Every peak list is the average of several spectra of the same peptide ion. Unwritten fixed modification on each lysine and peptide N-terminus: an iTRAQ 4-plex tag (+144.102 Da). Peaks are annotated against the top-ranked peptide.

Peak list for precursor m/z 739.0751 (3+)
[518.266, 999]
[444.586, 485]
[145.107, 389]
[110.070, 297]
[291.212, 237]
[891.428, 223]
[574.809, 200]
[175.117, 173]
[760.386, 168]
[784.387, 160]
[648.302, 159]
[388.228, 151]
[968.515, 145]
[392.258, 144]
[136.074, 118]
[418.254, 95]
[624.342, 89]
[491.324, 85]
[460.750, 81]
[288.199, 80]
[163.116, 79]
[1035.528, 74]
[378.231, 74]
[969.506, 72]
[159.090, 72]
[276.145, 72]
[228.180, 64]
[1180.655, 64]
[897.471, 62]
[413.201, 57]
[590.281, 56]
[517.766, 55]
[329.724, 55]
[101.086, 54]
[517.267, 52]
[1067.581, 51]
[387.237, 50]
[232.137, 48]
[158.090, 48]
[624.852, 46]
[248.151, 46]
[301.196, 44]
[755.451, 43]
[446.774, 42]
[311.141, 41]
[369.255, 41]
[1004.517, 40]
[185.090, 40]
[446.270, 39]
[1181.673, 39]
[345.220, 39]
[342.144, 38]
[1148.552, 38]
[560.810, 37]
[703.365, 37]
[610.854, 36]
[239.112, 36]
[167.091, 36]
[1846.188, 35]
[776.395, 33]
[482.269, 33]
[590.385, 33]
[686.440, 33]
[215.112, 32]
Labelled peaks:
175.117: y1
232.137: y2
345.220: y3
446.270: y4
784.387: y8
897.471: y9
968.515: y10
1067.581: y11
1180.655: y12
276.145: b1
648.302: b5
460.750: b6(2+)
1035.528: b7
518.266: b7(2+)
574.809: b8(2+)
624.342: b9(2+)
158.090: y1-17
215.112: y2-17
248.151: a1
418.254: a3
239.112: internal-HT
388.228: internal-DK
590.281: internal-SDKD
110.070: imm H
145.107: whole tag
624.852: b9(2+) isotope
969.506: y10 isotope
1181.673: y12 isotope
Candidate: MGLSDKDIVALSGGHTLGR
Conf.: 99%
Theoretical neutral mass: 2214.2034 Da
Bonds covered: 12 of 18
From protein: L-ascorbate peroxidase 3 (APX3, Q42564)
Residues: 146-164
Stretches of unproven order: G2-D5, S12-H15

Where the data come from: Origin (species): Arabidopsis thaliana. MS2 fragmentation method: HCD.